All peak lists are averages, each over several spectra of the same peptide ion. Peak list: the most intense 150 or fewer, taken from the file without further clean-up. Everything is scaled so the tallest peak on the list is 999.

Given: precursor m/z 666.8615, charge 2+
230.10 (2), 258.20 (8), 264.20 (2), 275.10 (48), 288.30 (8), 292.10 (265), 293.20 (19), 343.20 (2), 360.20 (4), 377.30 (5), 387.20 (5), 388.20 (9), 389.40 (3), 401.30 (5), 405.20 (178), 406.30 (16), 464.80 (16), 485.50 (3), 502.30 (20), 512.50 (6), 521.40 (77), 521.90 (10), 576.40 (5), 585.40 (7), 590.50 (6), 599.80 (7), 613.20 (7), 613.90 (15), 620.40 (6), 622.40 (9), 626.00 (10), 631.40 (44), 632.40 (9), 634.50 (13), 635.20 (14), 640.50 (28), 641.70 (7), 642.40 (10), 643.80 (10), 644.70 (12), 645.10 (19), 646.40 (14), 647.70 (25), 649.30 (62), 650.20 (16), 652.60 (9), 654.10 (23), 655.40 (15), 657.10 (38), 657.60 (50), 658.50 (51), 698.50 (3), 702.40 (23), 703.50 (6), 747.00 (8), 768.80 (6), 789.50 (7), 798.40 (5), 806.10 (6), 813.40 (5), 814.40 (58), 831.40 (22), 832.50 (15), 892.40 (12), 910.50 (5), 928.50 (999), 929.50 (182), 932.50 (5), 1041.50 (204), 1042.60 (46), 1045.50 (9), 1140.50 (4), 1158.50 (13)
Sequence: YQIPEAETIIR - 0.99
Modifications: none
Calculated monoisotopic mass: 1331.7085 Da
Matched intensity: 70%
Backbone bonds with an ion: 2 of 10
Source protein: Saccharopine dehydrogenase [NADP(+), L-glutamate-forming] (lys9, O59711)
Position in protein: 232-242
Order taken from the database: Y1-Q2, P4-R11
Fragment annotation:
m/z 275.10: b2-17
m/z 292.10: b2
m/z 405.20: b3
m/z 406.30: b3 M+1
m/z 521.40: y9(2+)
m/z 928.50: y8
m/z 929.50: y8 M+1
m/z 1041.50: y9
m/z 1042.60: y9 M+1

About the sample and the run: Species: Schizosaccharomyces pombe. MS2 fragmentation method: CID. Expect fragment mass errors of up to 0.5 m/z.